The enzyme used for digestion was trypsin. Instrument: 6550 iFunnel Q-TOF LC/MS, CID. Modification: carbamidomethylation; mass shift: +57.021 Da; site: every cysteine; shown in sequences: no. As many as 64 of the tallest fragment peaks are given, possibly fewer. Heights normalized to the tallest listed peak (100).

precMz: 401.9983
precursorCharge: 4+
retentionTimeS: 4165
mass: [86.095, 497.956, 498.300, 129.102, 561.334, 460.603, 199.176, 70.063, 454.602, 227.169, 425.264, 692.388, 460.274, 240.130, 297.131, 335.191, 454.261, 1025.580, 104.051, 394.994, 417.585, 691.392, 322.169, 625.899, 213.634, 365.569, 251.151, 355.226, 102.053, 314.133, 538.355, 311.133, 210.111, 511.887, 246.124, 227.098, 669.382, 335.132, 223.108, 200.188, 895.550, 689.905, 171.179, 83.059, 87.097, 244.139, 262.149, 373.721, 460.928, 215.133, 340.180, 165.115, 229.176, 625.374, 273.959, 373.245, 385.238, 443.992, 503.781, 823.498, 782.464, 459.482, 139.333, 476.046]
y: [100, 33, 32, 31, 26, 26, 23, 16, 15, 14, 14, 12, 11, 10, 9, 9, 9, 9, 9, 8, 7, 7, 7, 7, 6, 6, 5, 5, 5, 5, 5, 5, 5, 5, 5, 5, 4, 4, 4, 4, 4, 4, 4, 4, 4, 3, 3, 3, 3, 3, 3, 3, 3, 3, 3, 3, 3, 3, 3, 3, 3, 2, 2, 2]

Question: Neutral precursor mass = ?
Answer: The calculation (m/z − 1.00728) × 4 returns 1603.964 Da.

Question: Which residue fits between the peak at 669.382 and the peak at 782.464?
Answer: It works out to 113.082, which fits leucine or isoleucine (L/I) (residue mass 113.084).

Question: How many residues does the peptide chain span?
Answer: 13 residues in total.

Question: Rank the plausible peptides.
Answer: LIEKPELLMLHLR
P(correct): 0.90

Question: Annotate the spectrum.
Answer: immonium L/I 86.095, y12^3 497.956, y9^2 561.334, immonium P 70.063, y3 425.264, b6-H2O 692.388, y11^3 460.274, y5^2 335.191, immonium M 104.051, internal LH 251.151, y4 538.355, y5 669.382, y7 895.550, y11^2 689.905, immonium L/I iso1 87.097, y12^4 373.721, y10^2 625.374, b7 823.498, y6 782.464